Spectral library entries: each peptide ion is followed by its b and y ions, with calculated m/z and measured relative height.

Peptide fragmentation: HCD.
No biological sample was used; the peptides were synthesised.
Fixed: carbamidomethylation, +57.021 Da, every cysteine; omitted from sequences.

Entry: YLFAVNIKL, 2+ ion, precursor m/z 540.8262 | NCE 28
132.102 7 y1+
260.197 7 y2+
277.155 33 b2+
402.753 7 y7++
424.223 3 b3+
487.324 8 y4+
586.392 14 y5+
657.429 20 y6+
804.498 100 y7+
917.582 10 y8+

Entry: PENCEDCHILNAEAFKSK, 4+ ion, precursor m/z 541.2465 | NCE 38
147.113 23 y1+
227.103 38 b2+
234.145 53 y2+
255.158 9 y4++
290.676 13 y5++
341.146 23 b3+
362.240 42 y3+
390.716 6 y7++
501.176 11 b4+
509.308 54 y4+
521.671 100 b8++
578.213 62 b9++
580.345 91 y5+
630.219 7 b5+
634.755 36 b10++
691.777 54 b11++
709.388 25 y6+
727.295 18 b12++
745.246 16 b6+
780.425 11 y7+
831.401 3 y14++
894.468 13 y8+
905.276 15 b7+
1007.552 7 y9+
1042.335 22 b8+
1155.419 5 b9+

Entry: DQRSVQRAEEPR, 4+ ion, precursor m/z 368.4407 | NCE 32
136.589 4 y2++
175.119 22 y1+
200.601 2 b3++
244.093 2 b2+
244.117 1 b4++
272.172 100 y2+
379.201 10 y6++
400.194 5 b3+
401.214 7 y3+
409.890 26 y10+++
435.731 4 b7++
443.230 66 y7++
452.576 14 y11+++
487.226 8 b4+
492.765 8 y8++
530.257 4 y4+
535.771 2 b9++
536.281 12 y9++
586.294 6 b5+
601.294 9 y5+